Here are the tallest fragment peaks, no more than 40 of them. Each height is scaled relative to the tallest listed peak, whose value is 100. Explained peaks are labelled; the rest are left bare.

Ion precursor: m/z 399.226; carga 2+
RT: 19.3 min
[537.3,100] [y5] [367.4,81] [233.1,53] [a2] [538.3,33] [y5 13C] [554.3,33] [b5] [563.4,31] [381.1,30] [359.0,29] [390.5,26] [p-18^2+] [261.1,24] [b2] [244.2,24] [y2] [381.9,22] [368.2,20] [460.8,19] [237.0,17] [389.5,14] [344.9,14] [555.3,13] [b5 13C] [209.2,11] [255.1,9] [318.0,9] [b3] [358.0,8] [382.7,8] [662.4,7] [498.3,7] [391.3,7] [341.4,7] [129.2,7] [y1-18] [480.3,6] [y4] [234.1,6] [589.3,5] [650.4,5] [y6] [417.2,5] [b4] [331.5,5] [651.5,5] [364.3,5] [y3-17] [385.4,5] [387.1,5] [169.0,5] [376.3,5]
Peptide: M(+15.99)IGVHPK (confident)
Calculated mass: 796.4265 Da | Intensity explained: 47% | Residues the ladder does not order: P6-K7

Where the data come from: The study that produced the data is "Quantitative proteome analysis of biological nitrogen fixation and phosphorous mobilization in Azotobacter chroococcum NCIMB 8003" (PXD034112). Experimental condition: organism: Azotobacter chroococcum; strain: NCIMB 8003; material: cells. enzyme=trypsin. The instrument in this experiment was Orbitrap Fusion; ions were fragmented by CID. Expect fragment mass errors of up to 0.5 m/z.